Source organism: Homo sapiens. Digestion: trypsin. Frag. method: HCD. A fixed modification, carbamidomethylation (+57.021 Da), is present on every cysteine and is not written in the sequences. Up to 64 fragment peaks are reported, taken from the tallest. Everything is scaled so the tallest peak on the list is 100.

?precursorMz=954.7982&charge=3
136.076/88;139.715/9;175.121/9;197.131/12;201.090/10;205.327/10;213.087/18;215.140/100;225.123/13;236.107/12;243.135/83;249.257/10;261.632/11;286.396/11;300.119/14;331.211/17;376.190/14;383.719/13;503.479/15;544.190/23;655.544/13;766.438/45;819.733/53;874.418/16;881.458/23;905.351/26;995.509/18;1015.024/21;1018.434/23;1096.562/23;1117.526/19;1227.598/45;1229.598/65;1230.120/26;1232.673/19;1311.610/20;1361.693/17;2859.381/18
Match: ELYPDSEDVFDIVLMTNN[+0.9840]HAQVGVR (85%); else anything else (15%)
Modified residues: deamidation on N18 | Intensity explained: 65% | Backbone bonds with an ion: 11 of 24 | Protein: Cytosolic 5'-nucleotidase 1A (NT5C1A, Q9BXI3) | Protein positions: 112-136 | Neutral mass: 2861.373 Da | Stretches of unproven order: E1-L2, P4-E7, D8-L14, A20-V22, G23-V24
Peak assignments: immonium Y = 136.076; y1 = 175.121; internal-PD = 213.087; a2 = 215.140; b2-H2O = 225.123; b2 = 243.135; internal-PDS = 300.119; y3 = 331.211; internal-FDI = 376.190; y7++ = 383.719; internal-PDSED = 544.190; y7 = 766.438; y22+++ = 819.733; y8 = 881.458; y9 = 995.509; y18++ = 1015.024; y10 = 1096.562; b19++ = 1117.526; y11 = 1227.598